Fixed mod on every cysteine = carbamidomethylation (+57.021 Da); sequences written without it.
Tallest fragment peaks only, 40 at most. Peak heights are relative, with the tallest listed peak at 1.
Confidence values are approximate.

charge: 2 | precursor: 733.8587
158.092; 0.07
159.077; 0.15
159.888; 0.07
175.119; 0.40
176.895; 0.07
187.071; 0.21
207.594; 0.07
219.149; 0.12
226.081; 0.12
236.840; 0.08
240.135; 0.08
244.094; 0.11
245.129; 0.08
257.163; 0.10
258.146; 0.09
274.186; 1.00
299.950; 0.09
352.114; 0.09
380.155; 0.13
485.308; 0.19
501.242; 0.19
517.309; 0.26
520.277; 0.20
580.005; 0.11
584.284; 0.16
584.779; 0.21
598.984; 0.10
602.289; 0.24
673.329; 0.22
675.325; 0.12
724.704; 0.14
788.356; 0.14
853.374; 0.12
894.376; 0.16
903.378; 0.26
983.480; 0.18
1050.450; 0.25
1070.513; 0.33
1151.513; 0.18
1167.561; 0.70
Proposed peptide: DAIPSSYTDKDVR (99%)
PTMs: none
Molecular formula: C62H99N17O24
Error: -1.4 ppm
Matched intensity: 47%
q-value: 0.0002
Organism: Madurella mycetomatis
Stretches of unproven order: D1-A2, S6-D9, K10-D11
What each peak is: y2 (274.186); y10 (1167.561); y1 (175.119); y9 (1070.513); y4 (517.309); b2 (187.071); y8 (983.480); y10^2+ (584.284); a2 (159.077); y2-NH3 (257.163); y1-NH3 (158.092)

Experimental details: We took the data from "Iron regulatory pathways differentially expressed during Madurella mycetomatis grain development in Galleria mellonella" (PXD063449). Species: Madurella mycetomatis. Madurella mycetomatis grain formation was studied in a Galleria mellonella larval infection model by transcriptomics. The sample: strain: MM55; material: mycelia; treatment: iron limitation; time: 7 days; medium: iron-deplete yeast nitrogen base with glucose and glutamine, pH 6.5; extract: SDS lysate, FASP tryptic digest. Peptides were generated by digestion with trypsin. The measurements used Q Exactive as the mass spectrometer and HCD for fragmentation.